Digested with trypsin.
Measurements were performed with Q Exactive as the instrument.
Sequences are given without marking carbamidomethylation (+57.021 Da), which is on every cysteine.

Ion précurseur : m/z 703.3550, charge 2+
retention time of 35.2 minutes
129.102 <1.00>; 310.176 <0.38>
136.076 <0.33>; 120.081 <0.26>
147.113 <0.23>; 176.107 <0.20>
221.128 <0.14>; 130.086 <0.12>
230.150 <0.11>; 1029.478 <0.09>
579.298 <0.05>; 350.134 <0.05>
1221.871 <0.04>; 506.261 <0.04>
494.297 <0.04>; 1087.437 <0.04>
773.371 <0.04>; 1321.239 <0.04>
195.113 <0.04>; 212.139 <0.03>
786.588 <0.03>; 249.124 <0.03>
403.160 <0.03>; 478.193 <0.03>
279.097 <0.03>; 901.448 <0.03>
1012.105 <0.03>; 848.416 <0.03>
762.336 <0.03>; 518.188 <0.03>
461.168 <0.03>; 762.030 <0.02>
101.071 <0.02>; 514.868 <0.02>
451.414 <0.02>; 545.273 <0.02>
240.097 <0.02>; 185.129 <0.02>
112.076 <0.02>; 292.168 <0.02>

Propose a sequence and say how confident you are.
FTKEQYDAIYK (0.99)

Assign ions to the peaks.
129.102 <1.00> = y1-H2O; 310.176 <0.38> = y2
136.076 <0.33> = immonium Y; 120.081 <0.26> = immonium F
147.113 <0.23> = y1; 176.107 <0.20> = ?
221.128 <0.14> = a2; 130.086 <0.12> = y1-NH3
230.150 <0.11> = int. TK; 1029.478 <0.09> = ?
579.298 <0.05> = y9 2+; 350.134 <0.05> = int. YDA
1221.871 <0.04> = ?; 506.261 <0.04> = b4
494.297 <0.04> = y4; 1087.437 <0.04> = ?
773.371 <0.04> = ?; 1321.239 <0.04> = ?
195.113 <0.04> = ?; 212.139 <0.03> = int. TK-H2O
786.588 <0.03> = ?; 249.124 <0.03> = b2
403.160 <0.03> = ?; 478.193 <0.03> = int. QYDA
279.097 <0.03> = int. YD; 901.448 <0.03> = ?
1012.105 <0.03> = ?; 848.416 <0.03> = ?
762.336 <0.03> = ?; 518.188 <0.03> = ?
461.168 <0.03> = ?; 762.030 <0.02> = ?
101.071 <0.02> = immonium Q; 514.868 <0.02> = ?
451.414 <0.02> = ?; 545.273 <0.02> = ?
240.097 <0.02> = ?; 185.129 <0.02> = int. AI
112.076 <0.02> = ?; 292.168 <0.02> = y2-H2O

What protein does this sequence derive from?
BMP family ABC transporter substrate-binding protein (FUT82_12460, A0AAE6M7N3, Treponema phagedenis), residues 332 to 342.

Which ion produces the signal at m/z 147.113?
At m/z 147.113: y1, corresponding to the last residue (K), charge 1+.